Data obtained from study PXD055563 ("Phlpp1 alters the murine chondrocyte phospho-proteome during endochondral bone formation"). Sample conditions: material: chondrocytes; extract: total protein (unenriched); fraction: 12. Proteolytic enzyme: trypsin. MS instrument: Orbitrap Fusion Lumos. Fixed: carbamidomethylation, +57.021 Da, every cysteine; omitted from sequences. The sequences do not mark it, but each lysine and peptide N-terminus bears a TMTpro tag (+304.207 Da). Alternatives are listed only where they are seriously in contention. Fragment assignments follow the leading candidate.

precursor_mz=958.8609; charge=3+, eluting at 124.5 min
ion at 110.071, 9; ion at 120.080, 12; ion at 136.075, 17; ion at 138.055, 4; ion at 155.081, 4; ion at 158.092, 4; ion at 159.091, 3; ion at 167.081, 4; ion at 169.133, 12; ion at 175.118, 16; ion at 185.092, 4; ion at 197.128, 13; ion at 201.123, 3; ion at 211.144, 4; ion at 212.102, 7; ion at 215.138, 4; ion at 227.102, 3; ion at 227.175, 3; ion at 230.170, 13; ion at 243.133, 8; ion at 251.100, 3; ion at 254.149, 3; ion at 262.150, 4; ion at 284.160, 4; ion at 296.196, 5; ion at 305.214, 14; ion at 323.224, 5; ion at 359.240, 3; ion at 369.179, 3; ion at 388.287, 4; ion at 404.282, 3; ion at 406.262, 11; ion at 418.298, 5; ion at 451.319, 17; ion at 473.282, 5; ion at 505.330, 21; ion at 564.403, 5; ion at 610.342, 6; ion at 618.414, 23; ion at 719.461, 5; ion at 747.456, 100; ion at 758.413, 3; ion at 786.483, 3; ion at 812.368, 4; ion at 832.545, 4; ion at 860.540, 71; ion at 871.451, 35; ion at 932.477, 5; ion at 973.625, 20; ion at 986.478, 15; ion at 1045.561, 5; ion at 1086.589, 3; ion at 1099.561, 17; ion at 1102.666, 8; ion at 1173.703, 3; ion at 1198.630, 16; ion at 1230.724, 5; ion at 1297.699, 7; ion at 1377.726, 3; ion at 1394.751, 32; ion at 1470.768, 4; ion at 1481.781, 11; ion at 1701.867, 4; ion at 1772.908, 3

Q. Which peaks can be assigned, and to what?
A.
| m/z | ion |
|---|---|
| 175.118 | y_1+ |
| 359.240 | y_3+ |
| 473.282 | y_4+ |
| 610.342 | y_5+ |
| 871.451 | y_7+ |
| 986.478 | y_8+ |
| 1099.561 | y_9+ |
| 1198.630 | y_10+ |
| 1297.699 | y_11+ |
| 1394.751 | y_12+ |
| 1481.781 | y_13+ |
| 1701.867 | y_15+ |
| 1772.908 | y_16+ |
| 406.262 | b_1+ |
| 505.330 | b_2+ |
| 618.414 | b_3+ |
| 747.456 | b_4+ |
| 860.540 | b_5+ |
| 973.625 | b_6+ |
| 1102.666 | b_7+ |
| 1173.703 | b_8+ |
| 1230.724 | b_9+ |
| 158.092 | y_1-NH3+ |
| 1377.726 | y_12-NH3+ |
| 719.461 | a_4+ |
| 832.545 | a_5+ |
| 167.081 | int. SP-H2O |
| 169.133 | int. PV-CO |
| 185.092 | int. SP |
| 197.128 | int. PV |
| 215.138 | int. LE-CO |
| 227.175 | int. LL |
| 243.133 | int. LE |
| 284.160 | int. SPV |
| 296.196 | int. PVV |
| 110.071 | H immonium |
| 120.080 | F immonium |
| 136.075 | Y immonium |
| 305.214 | whole tag |

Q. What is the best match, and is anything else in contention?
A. TVLELLEAGYSPVVIDNFHNAIR - near certain

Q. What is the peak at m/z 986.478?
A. m/z 986.478 = y_8+; the last 8 residues (DNFHNAIR), charge 1+.

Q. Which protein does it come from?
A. UDP-glucose 4-epimerase (Gale, Q8R059), residues 17 to 39.